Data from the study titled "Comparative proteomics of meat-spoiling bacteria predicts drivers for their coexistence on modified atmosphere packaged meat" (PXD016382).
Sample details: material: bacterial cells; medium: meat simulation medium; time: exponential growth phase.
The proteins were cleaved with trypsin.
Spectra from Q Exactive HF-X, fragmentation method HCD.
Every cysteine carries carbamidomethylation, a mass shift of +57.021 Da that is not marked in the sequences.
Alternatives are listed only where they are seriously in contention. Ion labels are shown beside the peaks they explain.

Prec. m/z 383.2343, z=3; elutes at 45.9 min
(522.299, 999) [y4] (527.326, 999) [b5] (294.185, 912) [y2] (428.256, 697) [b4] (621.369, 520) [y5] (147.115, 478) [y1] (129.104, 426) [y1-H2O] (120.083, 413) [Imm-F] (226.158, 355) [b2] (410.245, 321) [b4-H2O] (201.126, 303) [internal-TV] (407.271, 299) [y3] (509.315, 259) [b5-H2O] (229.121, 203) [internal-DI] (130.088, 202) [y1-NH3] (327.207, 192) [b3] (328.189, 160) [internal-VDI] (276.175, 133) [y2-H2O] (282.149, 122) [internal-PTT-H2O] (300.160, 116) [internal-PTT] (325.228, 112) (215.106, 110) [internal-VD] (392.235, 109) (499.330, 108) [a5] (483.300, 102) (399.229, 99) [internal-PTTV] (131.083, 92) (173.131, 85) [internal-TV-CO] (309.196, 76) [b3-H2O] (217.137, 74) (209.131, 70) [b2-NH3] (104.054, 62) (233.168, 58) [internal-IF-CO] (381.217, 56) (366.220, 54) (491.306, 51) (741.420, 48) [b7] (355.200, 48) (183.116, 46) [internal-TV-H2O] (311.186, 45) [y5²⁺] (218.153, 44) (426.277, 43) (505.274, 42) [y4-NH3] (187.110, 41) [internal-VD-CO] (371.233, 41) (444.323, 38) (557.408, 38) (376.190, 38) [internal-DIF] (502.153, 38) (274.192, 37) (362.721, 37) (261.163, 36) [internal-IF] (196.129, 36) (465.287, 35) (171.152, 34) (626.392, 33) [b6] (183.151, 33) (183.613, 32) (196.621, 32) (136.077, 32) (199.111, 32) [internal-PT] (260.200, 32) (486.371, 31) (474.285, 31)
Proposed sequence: KPTTVVDIFK - 0.99
Formula: C54H90N12O15; Error: +14.1 ppm; Intensity explained: 87%; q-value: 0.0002; Source protein: phosphoenolpyruvate--glycerone phosphotransferase (dhaL, A0AAW9K7H3); Observed mass: 1146.681 Da; Residues whose order the peaks leave open: K1-P2